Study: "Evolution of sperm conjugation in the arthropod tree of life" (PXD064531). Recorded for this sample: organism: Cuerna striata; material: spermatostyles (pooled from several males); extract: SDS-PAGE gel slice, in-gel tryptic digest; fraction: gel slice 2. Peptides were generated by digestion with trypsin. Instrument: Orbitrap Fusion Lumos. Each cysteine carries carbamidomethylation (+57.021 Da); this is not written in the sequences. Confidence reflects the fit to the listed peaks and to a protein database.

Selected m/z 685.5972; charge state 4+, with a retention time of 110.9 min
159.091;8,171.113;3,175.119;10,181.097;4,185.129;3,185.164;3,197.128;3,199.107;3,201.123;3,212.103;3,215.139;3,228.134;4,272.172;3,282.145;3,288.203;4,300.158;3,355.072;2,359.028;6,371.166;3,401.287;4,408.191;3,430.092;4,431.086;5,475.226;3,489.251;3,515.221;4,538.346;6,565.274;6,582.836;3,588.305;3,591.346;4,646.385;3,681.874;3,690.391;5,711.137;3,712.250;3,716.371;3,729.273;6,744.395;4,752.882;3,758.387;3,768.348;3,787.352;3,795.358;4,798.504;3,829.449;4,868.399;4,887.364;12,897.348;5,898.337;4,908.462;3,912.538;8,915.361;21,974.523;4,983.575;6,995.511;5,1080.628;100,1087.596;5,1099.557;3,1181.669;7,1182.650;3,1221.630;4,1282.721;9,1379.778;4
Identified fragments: 159.09: Imm-W | 171.11: int PT-CO | 175.12: y1 | 181.10: int PT-H2O | 185.13: int IA | 199.11: int PT | 212.10: int NP | 228.13: int NL | 288.20: y2 | 401.29: y3 | 538.35: y4 | 582.84: y10-NH3++ | 591.35: y10++ | 681.87: y12-NH3++ | 690.39: y12++ | 712.25: b6-NH3 | 729.27: b6 | 798.50: y6 | 887.36: a7 | 897.35: b7-H2O | 898.34: b7-NH3 | 912.54: y7 | 915.36: b7 | 983.58: y8 | 1080.63: y9 | 1181.67: y10 | 1282.72: y11 | 1379.78: y12
Sequence: QMHM(+15.99)ANWFIANPTTPANLFHILR
Confidence: 60%
Also possible: QM(+15.99)HMANWFIANPTTPANLFHILR, 40%
These differ only in where the modification sits.